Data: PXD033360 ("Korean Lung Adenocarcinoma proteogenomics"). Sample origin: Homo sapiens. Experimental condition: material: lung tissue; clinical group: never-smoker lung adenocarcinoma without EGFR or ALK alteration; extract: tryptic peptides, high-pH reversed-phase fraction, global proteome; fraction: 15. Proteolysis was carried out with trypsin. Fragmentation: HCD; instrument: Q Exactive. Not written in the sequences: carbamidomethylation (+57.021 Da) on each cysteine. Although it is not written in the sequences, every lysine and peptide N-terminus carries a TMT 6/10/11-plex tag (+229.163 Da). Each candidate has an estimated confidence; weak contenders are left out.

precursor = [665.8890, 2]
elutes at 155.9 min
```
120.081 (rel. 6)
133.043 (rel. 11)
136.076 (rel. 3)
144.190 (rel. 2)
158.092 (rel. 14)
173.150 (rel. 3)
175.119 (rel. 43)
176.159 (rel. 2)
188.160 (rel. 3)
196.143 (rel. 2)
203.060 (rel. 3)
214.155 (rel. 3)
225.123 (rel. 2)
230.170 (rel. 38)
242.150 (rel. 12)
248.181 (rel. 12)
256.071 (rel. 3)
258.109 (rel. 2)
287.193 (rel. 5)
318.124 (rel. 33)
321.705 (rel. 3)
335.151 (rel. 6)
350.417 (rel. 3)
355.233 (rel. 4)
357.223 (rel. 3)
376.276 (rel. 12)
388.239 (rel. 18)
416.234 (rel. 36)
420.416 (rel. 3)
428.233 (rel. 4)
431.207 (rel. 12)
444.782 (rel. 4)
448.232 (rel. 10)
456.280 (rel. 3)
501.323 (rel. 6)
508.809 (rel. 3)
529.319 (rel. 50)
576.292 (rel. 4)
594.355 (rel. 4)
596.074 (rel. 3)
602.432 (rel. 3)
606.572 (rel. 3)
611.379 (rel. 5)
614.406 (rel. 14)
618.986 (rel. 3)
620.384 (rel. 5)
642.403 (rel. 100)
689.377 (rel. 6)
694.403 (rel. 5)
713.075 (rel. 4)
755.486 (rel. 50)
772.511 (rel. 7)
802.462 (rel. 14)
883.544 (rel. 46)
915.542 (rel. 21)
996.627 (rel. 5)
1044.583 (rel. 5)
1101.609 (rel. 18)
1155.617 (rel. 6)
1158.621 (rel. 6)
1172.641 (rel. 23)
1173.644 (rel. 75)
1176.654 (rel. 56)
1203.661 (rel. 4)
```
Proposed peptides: {"GELLLQLCR": "99%"}
Molecular formula: C55[13C]4H104N15[15N]O16S | Theoretical neutral mass: 1329.7641 Da | Mass error: -0.5 ppm | Intensity explained: 65% | Bonds covered: 8 of 8 | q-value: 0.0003 | Organism: Homo sapiens | Precursor neutral mass: 1329.763 Da
Peak assignments: 175.119: y1, 335.151: y2, 448.232: y3, 576.292: y4, 689.377: y5, 802.462: y6, 915.542: y7, 1044.583: y8, 287.193: b1, 416.234: b2, 529.319: b3, 642.403: b4, 755.486: b5, 883.544: b6, 996.627: b7, 158.092: y1-NH3, 318.124: y2-NH3, 431.207: y3-NH3, 388.239: a2, 501.323: a3, 614.406: a4, 214.155: internal LQ-CO, 242.150: internal LQ, 355.233: internal LLQ, 133.043: immonium C(cam), 230.170: whole tag